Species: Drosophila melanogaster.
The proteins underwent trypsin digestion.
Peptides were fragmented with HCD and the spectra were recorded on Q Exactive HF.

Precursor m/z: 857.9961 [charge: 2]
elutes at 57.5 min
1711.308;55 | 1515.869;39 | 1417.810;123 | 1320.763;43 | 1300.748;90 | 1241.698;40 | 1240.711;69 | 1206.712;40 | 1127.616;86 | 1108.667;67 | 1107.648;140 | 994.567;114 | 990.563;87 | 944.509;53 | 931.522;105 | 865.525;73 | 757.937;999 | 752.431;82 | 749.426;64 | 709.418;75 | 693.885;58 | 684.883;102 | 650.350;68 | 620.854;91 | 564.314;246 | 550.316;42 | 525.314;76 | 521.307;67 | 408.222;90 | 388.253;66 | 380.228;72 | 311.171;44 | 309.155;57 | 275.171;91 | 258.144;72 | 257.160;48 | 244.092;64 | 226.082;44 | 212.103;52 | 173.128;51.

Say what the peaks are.
173.128 a2+
212.103 int. PN
257.160 y2-H2O+
258.144 y2-NH3+
275.171 y2+
309.155 int. PPN
311.171 int. PNV
388.253 y3+
408.222 int. PPNV
521.307 int. PPNVI
525.314 y4+
650.350 int. PPNVIE
709.418 y13++
749.426 y14-NH3++
752.431 y7+
757.937 y14++
865.525 y8+
994.567 y9+
1107.648 y10+
1206.712 y11+
1320.763 y12+
1417.810 y13+

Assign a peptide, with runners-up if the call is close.
VTPPNVIELGGIHIQK
How sure: 99%

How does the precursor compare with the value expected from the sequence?
The theoretical value, m/z 857.9962, yields a relative error of -0.1 ppm.

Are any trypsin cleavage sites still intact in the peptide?
No, none.